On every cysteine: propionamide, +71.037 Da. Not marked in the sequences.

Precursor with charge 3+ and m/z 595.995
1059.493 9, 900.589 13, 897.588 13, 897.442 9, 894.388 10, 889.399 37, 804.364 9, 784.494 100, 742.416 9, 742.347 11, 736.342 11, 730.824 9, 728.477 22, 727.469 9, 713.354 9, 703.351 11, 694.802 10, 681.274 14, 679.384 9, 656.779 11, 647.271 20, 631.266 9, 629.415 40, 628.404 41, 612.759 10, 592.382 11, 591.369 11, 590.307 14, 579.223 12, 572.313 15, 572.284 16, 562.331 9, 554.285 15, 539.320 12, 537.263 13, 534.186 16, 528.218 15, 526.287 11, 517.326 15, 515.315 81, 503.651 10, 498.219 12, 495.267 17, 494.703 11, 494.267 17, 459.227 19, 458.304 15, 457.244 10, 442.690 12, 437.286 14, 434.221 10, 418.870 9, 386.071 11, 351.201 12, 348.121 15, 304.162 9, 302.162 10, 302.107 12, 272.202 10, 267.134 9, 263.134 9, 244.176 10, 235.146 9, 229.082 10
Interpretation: EIISEMGELGVLGPTIK
Confidence: 90%
Formula: C79H136N18O26S
Monoisotopic mass: 1784.9594 Da
Measured neutral mass: 1784.963 Da
Order not fixed by the main ion series: E1-E5, M6-E8, P14-K17
Peak identities:
458.304	y4
515.315	y5
628.404	y6
727.469	y7
784.494	y8
897.588	y9
572.284	b5
889.399	b8
1059.493	b10
554.285	b5-H2O
742.347	b7-H2O
590.307	parent-NH3+++
348.121	internal SEM

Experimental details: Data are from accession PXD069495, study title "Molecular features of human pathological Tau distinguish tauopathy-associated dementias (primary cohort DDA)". Sample from Homo sapiens. Sample conditions: material: cerebral cortex; clinical group: chronic traumatic encephalopathy; extract: sarkosyl-insoluble fraction. The digesting enzyme was trypsin. The instrument used was timsTOF Pro.